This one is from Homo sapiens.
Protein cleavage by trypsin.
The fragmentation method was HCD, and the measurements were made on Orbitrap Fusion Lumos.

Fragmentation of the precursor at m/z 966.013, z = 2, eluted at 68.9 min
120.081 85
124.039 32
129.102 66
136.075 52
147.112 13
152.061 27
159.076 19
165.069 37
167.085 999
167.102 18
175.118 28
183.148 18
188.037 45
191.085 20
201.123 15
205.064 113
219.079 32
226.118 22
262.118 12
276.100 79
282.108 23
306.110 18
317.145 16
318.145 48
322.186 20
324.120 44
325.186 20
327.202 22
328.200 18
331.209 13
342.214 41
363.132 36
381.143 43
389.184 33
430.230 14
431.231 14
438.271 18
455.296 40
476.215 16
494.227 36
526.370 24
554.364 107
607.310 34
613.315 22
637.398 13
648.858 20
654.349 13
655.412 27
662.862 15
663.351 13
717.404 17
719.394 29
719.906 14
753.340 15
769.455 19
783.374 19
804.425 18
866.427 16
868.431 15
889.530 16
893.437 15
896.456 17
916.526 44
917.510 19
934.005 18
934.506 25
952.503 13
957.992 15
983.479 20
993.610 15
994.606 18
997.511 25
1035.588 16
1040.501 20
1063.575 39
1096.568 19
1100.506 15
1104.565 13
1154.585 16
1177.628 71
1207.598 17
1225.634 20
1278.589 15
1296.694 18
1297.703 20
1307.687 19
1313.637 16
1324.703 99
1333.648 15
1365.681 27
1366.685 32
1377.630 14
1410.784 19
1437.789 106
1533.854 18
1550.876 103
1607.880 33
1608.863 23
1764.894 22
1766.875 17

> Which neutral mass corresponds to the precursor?
The m/z less the proton mass (1.00728), all multiplied by 2, is 1930.011 Da.

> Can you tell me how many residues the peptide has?
19 residues.

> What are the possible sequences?
KNVLVTGGFFGGFLLGM(ox)AS [high, 90%]

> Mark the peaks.
120.081 is imm(F), 159.076 is y2-H2O, 226.118 is b2-NH3, 262.118 is int. GGF, 276.100 is int. GM(ox)A, 306.110 is y3-H2O, 317.145 is y4-CH4SO, 318.145 is int. LGM(ox), 324.120 is y3, 325.186 is b3-NH3, 327.202 is int. NVL, 342.214 is b3, 363.132 is y4-H2O, 381.143 is y4, 389.184 is int. LGM(ox)A, 430.230 is y5-CH4SO, 431.231 is int. LLGM(ox), 438.271 is b4-NH3, 455.296 is b4, 476.215 is y5-H2O, 494.227 is y5, 526.370 is a5, 554.364 is b5, 607.310 is y6, 637.398 is b6-H2O, 654.349 is b13-NH3^2, 655.412 is b6, 662.862 is b13^2, 719.394 is b14^2, 769.455 is b8, 804.425 is y9-CH4SO, 868.431 is y9, 916.526 is b9, 934.005 is precursor-CH4SO^2, 934.506 is precursor-CH4SO^2+i, 1063.575 is b10, 1177.628 is b12, 1307.687 is b13-NH3, 1324.703 is b13, 1377.630 is y14, 1437.789 is b14, 1533.854 is b15-NH3, 1550.876 is b15, 1607.880 is b16

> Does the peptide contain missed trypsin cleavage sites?
Cleavage was missed after K1, for a total of 1.

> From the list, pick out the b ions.
b3, b4, b5, b6, b8, b9, b10, b12, b13, b14, b15 and b16.

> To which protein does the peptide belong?
FUN14 domain-containing protein 2 (FUNDC2, Q9BWH2), residues 171 to 189.

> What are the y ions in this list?
y3, y4, y5, y6, y9 and y14.